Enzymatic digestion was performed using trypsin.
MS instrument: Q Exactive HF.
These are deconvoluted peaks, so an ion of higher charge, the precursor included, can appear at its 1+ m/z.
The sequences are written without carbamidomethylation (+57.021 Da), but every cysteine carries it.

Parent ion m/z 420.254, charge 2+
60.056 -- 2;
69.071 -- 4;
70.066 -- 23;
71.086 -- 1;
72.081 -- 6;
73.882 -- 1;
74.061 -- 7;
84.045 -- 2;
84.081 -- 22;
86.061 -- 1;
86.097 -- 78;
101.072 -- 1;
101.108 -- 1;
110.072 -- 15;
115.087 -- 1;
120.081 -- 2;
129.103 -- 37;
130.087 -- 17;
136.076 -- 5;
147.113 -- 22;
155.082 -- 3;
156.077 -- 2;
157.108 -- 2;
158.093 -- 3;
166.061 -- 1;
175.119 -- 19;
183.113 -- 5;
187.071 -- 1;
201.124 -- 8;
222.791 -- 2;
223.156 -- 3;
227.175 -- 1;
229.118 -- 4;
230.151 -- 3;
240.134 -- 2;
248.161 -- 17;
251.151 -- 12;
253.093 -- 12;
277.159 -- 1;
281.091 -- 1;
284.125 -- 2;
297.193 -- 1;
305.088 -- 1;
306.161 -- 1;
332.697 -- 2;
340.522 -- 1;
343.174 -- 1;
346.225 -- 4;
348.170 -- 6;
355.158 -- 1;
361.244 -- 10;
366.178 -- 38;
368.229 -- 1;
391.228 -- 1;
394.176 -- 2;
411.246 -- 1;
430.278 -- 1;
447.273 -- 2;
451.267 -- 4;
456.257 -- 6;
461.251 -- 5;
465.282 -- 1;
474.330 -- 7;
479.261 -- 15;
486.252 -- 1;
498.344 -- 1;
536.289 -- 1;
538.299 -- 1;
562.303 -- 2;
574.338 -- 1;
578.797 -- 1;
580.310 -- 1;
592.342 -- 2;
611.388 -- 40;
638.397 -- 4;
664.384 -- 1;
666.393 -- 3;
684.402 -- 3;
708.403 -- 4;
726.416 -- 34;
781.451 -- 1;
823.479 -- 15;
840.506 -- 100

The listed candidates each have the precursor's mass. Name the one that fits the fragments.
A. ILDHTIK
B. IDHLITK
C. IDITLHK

Candidate B. The counts of b and y ions that match are 7 for A, 11 for B and 4 for C.

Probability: 99%
Ion assignments:
ion	m/z
y1	147.113
y2	248.161
y3	361.244
y4	474.330
y5	611.388
y6	726.416
b2	229.118
b3	366.178
b4	479.261
b4^2+	240.134
b5	592.342
y1-18	129.103
y1-17	130.087
y2-18	230.151
y5-18^2+	297.193
y6-18	708.403
b3-18	348.170
b4-18	461.251
b5-18	574.338
a2	201.124
a4	451.267
precursor-18^2+	411.246
internal HL-28	223.156
internal LI	227.175
internal HL	251.151
internal DH	253.093
internal HLIT	465.282
imm(T)	74.061
imm(K-17)	84.081
imm(L/I)	86.097
imm(K)	101.108
imm(H)	110.072